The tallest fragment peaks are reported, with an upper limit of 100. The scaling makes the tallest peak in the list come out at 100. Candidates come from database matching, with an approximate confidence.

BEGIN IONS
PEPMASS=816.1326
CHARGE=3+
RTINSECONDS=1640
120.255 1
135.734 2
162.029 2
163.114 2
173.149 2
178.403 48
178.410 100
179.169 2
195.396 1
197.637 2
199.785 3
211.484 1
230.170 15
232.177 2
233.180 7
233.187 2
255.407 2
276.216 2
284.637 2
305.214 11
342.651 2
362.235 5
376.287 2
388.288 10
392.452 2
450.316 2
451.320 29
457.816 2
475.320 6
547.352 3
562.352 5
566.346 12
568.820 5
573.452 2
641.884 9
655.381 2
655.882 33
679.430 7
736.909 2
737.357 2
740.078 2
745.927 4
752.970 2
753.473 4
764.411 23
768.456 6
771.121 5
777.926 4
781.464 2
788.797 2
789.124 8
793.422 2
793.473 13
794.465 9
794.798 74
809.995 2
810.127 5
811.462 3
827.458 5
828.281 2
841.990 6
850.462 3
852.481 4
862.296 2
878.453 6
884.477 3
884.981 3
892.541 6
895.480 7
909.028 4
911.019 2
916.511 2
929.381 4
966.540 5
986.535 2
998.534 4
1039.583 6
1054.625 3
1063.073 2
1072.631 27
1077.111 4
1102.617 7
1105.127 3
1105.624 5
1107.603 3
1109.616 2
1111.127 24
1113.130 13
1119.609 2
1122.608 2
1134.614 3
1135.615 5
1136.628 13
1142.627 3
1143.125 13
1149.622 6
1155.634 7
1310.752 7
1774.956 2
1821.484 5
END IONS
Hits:
#1 [TMTpro]-GLSSDNK[TMTpro]PM[Oxidation]VNLDK[TMTpro] [high]
PTMs: a TMTpro tag on the N-terminus, a TMTpro tag on K7, oxidation on M9 and a TMTpro tag on K14 | Calculated monoisotopic mass: 2445.3719 Da | Precursor mass error: +1.7 ppm | Cleavages seen: 12 of 13 | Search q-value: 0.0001 | Source protein: SAP domain-containing ribonucleoprotein (SARNP, P82979) | Position in protein: 136-149 | Precursor neutral mass: 2445.376 Da | Order taken from the database: S4-D5
Fragment ions:
451.320 y1
566.346 y2
679.430 y3
793.473 y4
892.541 y5
1039.583 y6
1136.628 y7
568.820 y7(2+)
841.990 y9(2+)
986.535 y12(2+)
362.235 b1
475.320 b2
562.352 b3
764.411 b5
878.453 b6
1310.752 b7
655.882 b7(2+)
777.926 b9(2+)
827.458 b10(2+)
884.477 b11(2+)
998.534 b13(2+)
1072.631 y7-64
1119.609 y7-17
809.995 y9-64(2+)
850.462 a6
794.798 precursor-64(3+)
810.127 precursor-18(3+)
305.214 whole tag
884.981 b11(2+)+i

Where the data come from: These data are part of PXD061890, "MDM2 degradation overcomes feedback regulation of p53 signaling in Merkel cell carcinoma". Sampled organism(s): Homo sapiens. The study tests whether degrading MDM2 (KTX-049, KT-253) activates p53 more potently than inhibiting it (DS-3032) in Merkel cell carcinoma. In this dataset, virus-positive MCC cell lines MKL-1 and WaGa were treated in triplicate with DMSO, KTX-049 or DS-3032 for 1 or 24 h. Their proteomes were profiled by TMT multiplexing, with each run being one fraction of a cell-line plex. The peptides come from proteins digested with trypsin. These are HCD spectra acquired on Orbitrap Fusion Lumos.